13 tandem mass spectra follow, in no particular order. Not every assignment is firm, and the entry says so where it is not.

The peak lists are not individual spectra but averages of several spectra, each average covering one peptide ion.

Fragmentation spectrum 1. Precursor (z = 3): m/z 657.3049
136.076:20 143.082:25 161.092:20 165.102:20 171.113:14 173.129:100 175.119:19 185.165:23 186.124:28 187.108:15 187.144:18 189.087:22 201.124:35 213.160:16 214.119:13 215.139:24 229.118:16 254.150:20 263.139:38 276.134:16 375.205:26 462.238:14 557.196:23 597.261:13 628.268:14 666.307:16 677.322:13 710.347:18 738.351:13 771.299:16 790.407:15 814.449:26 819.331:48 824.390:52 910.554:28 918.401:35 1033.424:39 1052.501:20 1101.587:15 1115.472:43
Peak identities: 1115.472: y9+ | 375.205: y3+ | 462.238: y4+ | 738.351: y6+
Candidate peptides: {"PAGANPFSLDDFEFSPMK": "60%"}

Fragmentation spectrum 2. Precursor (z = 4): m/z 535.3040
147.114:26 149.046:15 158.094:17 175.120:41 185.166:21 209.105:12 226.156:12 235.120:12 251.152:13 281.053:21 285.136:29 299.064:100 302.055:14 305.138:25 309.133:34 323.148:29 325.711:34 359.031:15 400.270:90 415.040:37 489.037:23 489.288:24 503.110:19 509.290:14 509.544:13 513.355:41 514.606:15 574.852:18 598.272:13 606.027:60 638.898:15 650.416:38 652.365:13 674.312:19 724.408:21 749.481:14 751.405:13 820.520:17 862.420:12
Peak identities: 400.270: y3+ | 606.027: y16+++ | 175.120: y1+ | 513.355: y4+ | 650.416: y5+ | 325.711: y5++ | 323.148: b3+ | 305.138: b3-H2O+ | 489.288: y17++++ 13C | 489.037: y17++++ | 574.852: y10++ | 158.094: a2+ | 820.520: y7+ | 638.898: y11++ | 749.481: y6+ | 251.152: int HL | 235.120: int HP | 862.420: b8+ | 226.156: int PK | 209.105: int AH
Candidate peptides: {"NAHPNQSLKNTLAVHLPKR": "99%"}
Formula: C93H156N32O26
Protein match: Ribosomal RNA dihydrouridine synthase (rdsA, P37631)
Position in protein: 272-290
Order not fixed by the main ion series: N1-A2, P4-L8, N10-L12, P17-K18

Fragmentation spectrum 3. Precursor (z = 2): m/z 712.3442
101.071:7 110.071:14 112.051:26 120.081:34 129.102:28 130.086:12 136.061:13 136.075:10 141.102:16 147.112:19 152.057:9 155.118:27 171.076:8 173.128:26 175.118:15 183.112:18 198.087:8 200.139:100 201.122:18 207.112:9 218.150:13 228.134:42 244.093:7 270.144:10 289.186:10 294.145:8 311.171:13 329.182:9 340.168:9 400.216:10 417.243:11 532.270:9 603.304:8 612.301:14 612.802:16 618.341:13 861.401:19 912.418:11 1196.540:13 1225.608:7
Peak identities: 200.139: a2+ | 228.134: b2+ | 120.081: immonium F | 129.102: y1-H2O+ | 147.112: y1+ | 861.401: y9+ | 201.122: y2-NH3+ | 1196.540: y12+ | 218.150: y2+ | 311.171: b3-H2O+ | 130.086: y1-NH3+ | 417.243: y4+ | 400.216: y4-NH3+ | 289.186: y3+ | 329.182: b3+ | 532.270: y5+ | 603.304: y6+ | 101.071: immonium Q | 244.093: int DQ
Candidate peptides: {"NITSFGNSADQAAK": "99%"}
Formula: C59H94N18O23
Order not fixed by the main ion series: N1-I2, S4-F5, G6-S8

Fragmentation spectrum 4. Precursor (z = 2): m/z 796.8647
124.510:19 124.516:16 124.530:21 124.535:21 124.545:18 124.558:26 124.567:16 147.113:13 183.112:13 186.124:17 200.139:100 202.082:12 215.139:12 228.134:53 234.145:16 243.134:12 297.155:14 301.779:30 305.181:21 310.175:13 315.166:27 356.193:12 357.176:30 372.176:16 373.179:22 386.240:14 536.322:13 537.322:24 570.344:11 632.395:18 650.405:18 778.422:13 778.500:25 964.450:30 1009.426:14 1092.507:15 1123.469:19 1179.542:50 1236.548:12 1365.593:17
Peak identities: 357.176: b3+ | 305.181: y3+ | 1123.469: y10+ | 234.145: y2+ | 386.240: y4-H2O+ | 1009.426: y9+ | 147.113: y1+ | 1236.548: y11+
Candidate peptides: {"N(deam)IQLNDC(cam)DTNVASK": "45%", "NIQLN(deam)DC(cam)DTNVASK": "25%", "NIQ(deam)LNDC(cam)DTNVASK": "20%"}
Protein match: Type-1 fimbrial protein, A chain (fimA, P04128)
Position in protein: 78-91

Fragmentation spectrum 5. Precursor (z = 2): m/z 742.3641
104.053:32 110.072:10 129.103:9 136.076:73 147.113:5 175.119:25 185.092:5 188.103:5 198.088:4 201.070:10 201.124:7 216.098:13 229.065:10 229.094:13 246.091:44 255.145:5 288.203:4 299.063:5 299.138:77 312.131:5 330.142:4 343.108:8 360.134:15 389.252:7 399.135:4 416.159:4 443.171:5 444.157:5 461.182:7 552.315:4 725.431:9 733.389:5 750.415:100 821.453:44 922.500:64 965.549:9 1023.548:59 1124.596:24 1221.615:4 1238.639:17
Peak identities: 750.415: y6+ | 136.076: immonium Y | 922.500: y8+ | 1023.548: y9+ | 821.453: y7+ | 246.091: b2+ | 104.053: immonium M | 175.119: y1+ | 1124.596: y10+ | 1238.639: y11+ | 360.134: b3+ | 216.098: int NT | 229.094: int NN | 229.065: b2-NH3+ | 343.108: b3-NH3+ | 461.182: b4+ | 389.252: y3+ | 188.103: int NT-CO | 312.131: int NNT-H2O | 443.171: b4-H2O+ | 733.389: y6-NH3+ | 444.157: b4-NH3+ | 330.142: int NNT | 1221.615: y11-NH3+ | 198.088: int NT-H2O | 288.203: y2+ | 552.315: y4+
Candidate peptides: {"MNNTTTAPTYTLR": "99%"}
Formula: C62H102N18O22S
Order not fixed by the main ion series: M1-N2, P8-T9

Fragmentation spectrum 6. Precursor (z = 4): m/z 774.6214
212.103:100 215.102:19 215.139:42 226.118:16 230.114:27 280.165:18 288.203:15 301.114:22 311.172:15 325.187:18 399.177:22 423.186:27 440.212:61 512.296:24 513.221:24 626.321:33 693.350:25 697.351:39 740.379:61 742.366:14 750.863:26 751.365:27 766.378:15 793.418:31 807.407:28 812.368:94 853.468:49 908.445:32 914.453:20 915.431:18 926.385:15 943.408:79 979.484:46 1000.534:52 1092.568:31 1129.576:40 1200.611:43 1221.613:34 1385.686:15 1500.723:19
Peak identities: 812.368: b7+ | 943.408: b8+ | 740.379: y6+ | 1000.534: y8+ | 853.468: y7+ | 1200.611: y10+ | 1129.576: y9+ | 807.407: y14++ | 751.365: y13++ 13C | 750.863: y13++ | 693.350: y12++ | 512.296: y4+ | 513.221: b4+ | 399.177: b3+ | 301.114: int DGQ | 914.453: y16++ | 1500.723: y13+ | 215.102: int DV | 926.385: b8-NH3+ | 1385.686: y12+ | 288.203: y2+
Candidate peptides: {"NFHNLADMPN(deam)IDVIDGQAEFINNHSLR": "99%"}
Formula: C134H203N39O44S
Protein match: Probable pyridine nucleotide-disulfide oxidoreductase RclA (rclA, P77212)
Position in protein: 82-108
Order not fixed by the main ion series: N1-H3, L5-D7, P9-I11, D12-V13, G16-Q17, H24-S25, L26-R27

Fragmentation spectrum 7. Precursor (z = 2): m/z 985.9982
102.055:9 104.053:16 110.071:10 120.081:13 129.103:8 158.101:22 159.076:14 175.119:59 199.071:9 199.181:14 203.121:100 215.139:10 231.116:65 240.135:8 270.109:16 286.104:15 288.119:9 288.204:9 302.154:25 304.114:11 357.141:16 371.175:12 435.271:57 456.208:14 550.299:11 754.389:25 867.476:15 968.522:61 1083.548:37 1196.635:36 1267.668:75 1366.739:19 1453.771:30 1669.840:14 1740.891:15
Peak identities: 203.121: a2+ | 1267.668: y11+ | 231.116: b2+ | 968.522: y8+ | 175.119: y1+ | 435.271: y3+ | 1083.548: y9+ | 1196.635: y10+ | 1453.771: y13+ | 302.154: b3+ | 754.389: y6+ | 1366.739: y12+ | 104.053: immonium M | 270.109: int ASE-H2O | 867.476: y7+ | 286.104: int SES-H2O | 1740.891: y16+ | 1669.840: y15+ | 159.076: int AS | 120.081: immonium F | 371.175: b4-H2O+ | 304.114: int SES | 550.299: y4+ | 215.139: int TL | 288.204: y2+ | 288.119: int ASE | 102.055: immonium E
Candidate peptides: {"MVASESVALDTLGFDFLR": "99%"}
Formula: C88H139N21O28S
Protein match: Amidophosphoribosyltransferase (purF, P0AG16)
Position in protein: 206-223
Order not fixed by the main ion series: M1-V2, S4-E5, G13-F14

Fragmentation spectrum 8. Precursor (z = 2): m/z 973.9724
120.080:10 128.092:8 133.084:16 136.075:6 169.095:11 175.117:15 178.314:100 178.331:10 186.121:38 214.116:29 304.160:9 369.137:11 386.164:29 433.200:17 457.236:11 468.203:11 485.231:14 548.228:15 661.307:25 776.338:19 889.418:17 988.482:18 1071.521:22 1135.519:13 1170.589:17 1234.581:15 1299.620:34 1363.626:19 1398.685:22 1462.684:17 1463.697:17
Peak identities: 186.121: a2+ | 1299.620: y11-CH4SO+ | 214.116: b2+ | 386.164: b4+ | 661.307: y5+ | 1398.685: y12-CH4SO+ | 1071.521: y9-CH4SO+ | 1363.626: y11+ | 776.338: y6+ | 988.482: y8+ | 889.418: y7+ | 1170.589: y10-CH4SO+ | 1463.697: y12+ 13C | 433.200: y3+ | 1462.684: y12+ | 548.228: y4+ | 1234.581: y10+ | 175.117: y1+ | 485.231: b5+ | 1135.519: y9+ | 468.203: b5-NH3+ | 369.137: b4-NH3+ | 457.236: a5+ | 304.160: y2+
Candidate peptides: {"NVGDVVEVM(ox)VLDIDEER": "99%"}
Formula: C81H135N21O32S
Protein match: Small ribosomal subunit protein bS1 (rpsA, P0AG67)
Position in protein: 323-339
Order not fixed by the main ion series: N1-V2, G3-D4

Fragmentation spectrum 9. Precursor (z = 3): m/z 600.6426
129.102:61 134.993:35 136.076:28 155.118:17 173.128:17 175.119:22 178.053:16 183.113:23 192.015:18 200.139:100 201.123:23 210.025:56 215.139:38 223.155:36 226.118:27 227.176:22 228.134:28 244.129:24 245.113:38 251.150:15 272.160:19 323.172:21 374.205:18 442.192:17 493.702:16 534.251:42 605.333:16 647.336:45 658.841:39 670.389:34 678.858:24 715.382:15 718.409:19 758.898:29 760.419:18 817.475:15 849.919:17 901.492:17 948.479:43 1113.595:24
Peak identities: 200.139: a2+ | 129.102: y1-H2O+ | 647.336: y6+ | 534.251: y5+ | 228.134: b2+ | 1113.595: y10+ | 678.858: y12++ | 760.419: y7+
Candidate peptides: {"NIESKDPQQIISGNEK": "90%"}
Formula: C75H126N22O29
Protein match: Glycine--tRNA ligase beta subunit (glyS, P00961)
Position in protein: 306-321
Order not fixed by the main ion series: N1-I2, E3-S4, K5-D6, P7-Q9, S12-K16

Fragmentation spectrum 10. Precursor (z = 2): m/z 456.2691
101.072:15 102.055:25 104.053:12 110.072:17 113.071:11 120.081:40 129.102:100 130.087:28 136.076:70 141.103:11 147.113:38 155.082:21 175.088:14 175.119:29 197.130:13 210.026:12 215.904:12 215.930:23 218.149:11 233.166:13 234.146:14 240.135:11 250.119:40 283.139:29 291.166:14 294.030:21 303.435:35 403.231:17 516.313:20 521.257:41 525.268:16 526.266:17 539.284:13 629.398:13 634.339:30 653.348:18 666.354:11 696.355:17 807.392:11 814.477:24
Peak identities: 129.102: y1-H2O+ | 147.113: y1+ | 283.139: b3+ | 130.087: y1-NH3+ | 814.477: y8+ | 155.082: b2+ | 516.313: y5+ | 403.231: y4+ | 101.072: immonium Q | 629.398: y6+ | 218.149: y2+
Candidate peptides: {"PGQIIANAK": "99%"}
Formula: C40H70N12O12
Protein match: D-methionine transport system permease protein MetI (metI, P31547)
Position in protein: 43-51
Order not fixed by the main ion series: A6-N7

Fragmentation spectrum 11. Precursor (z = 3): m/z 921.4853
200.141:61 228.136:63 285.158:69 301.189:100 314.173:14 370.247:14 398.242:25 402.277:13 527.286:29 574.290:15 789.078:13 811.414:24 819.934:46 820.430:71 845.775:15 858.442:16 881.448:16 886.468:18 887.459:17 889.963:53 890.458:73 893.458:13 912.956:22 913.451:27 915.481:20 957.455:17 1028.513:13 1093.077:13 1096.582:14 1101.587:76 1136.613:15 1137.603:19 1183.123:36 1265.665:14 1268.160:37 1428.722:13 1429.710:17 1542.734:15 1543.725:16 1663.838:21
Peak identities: 1101.587: y19++ | 285.158: b3+ | 228.136: b2+ | 200.141: a2+ | 1268.160: y22++ | 1183.123: y20++ | 398.242: b4+ | 1663.838: y14+ | 915.481: precursor-H2O+++ | 845.775: y22+++ | 1096.582: y10+ | 370.247: a4+ | 402.277: y4+ | 1093.077: y19-NH3++
Candidate peptides: {"NIGIYPEIKAPWFHHQEGKDIAAK": "90%"}
Formula: C129H192N34O34
Protein match: Glycerophosphodiester phosphodiesterase, periplasmic (glpQ, P09394)
Position in protein: 165-188
Order not fixed by the main ion series: N1-I2, P6-A10, P11-H14, H15-D20, I21-K24

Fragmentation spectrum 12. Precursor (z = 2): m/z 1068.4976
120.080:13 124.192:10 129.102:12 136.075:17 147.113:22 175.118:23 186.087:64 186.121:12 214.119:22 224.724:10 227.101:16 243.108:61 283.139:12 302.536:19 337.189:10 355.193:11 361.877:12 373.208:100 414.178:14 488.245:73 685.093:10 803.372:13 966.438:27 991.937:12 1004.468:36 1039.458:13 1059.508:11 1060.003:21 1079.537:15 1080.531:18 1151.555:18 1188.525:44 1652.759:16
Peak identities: 373.208: y3+ | 186.087: b2+ | 243.108: b3+ | 966.438: y8+ | 147.113: y1+ | 1060.003: precursor-NH3++ | 1080.531: y9+ 13C | 136.075: immonium Y | 227.101: int PE | 1652.759: y15+ | 1079.537: y9+ | 803.372: y7+ | 1039.458: b11-H2O+ | 129.102: y1-H2O+ | 1059.508: precursor-H2O++ | 355.193: y3-H2O+
Candidate peptides: {"NAGLQGGN(deam)SWAIYDDSLPEK": "90%"}
Formula: C93H138N24O34
Protein match: RNase E specificity factor CsrD (csrD, P13518)
Position in protein: 373-392
Order not fixed by the main ion series: N1-A2, L4-Q5, G6-A11, D14-L17, P18-E19

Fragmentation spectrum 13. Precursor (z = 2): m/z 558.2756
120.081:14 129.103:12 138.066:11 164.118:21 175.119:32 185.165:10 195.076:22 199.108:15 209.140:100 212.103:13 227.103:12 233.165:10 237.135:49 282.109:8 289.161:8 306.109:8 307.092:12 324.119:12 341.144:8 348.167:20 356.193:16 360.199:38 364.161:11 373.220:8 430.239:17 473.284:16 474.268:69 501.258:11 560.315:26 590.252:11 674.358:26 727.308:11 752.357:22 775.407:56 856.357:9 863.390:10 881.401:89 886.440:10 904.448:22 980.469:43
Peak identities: 775.407: y7+ | 360.199: y3+ | 175.119: y1+ | 674.358: y6+ | 560.315: y5+ | 904.448: y8+ | 195.076: b2-NH3+ | 473.284: y4+ | 212.103: b2+ | 324.119: b3-NH3+ | 501.258: y9++ | 886.440: y8-H2O+ | 289.161: y2+ | 341.144: b3+
Candidate peptides: {"NPETNSIANR": "99%"}
Formula: C44H74N16O18
Protein match: NADH-quinone oxidoreductase subunit A (nuoA, P0AFC3)
Position in protein: 136-145
Order not fixed by the main ion series: none

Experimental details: The sample analysed here came from Escherichia coli. Method used for fragmentation: HCD.